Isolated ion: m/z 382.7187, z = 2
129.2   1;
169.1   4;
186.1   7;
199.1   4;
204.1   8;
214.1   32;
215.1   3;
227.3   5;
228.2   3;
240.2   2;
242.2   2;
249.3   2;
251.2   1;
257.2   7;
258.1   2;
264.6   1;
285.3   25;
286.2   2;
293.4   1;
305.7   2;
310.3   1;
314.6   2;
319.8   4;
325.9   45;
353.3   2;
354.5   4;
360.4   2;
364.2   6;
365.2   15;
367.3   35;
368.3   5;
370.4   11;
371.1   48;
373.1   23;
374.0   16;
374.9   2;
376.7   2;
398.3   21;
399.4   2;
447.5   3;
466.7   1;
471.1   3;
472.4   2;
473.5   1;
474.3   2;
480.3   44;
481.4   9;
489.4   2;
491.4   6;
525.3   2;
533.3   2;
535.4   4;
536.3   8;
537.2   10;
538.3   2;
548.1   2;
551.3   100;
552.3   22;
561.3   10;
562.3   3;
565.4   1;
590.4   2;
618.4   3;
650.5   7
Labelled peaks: y2 204.1 | y3 367.3 | y4 480.3 | y5 551.3 | y6 650.5 | y6^2+ 325.9 | b3 214.1 | b4 285.3 | b5 398.3 | b6 561.3 | b7 618.4 | a4 257.2 | y3 iso1 368.3 | b5 iso1 399.4 | y4 iso1 481.4 | y5 iso1 552.3 | b6 iso1 562.3
First choice: GGVALYGK [0.99]
Formula: C35H57N9O10
Calculated monoisotopic mass: 763.4228 Da
Precursor error: +0.0 ppm
Explained intensity: 62%
Cleavages seen: 6 of 7
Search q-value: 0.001
Observed mass: 763.423 Da
Residues whose order the peaks leave open: none

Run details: Species in the dataset: Bathymodiolus thermophilus and Bathymodiolus azoricus. The sample: material: gill tissue. The digestion used trypsin. Fragments were measured at unit resolution, so match them within 0.5 m/z.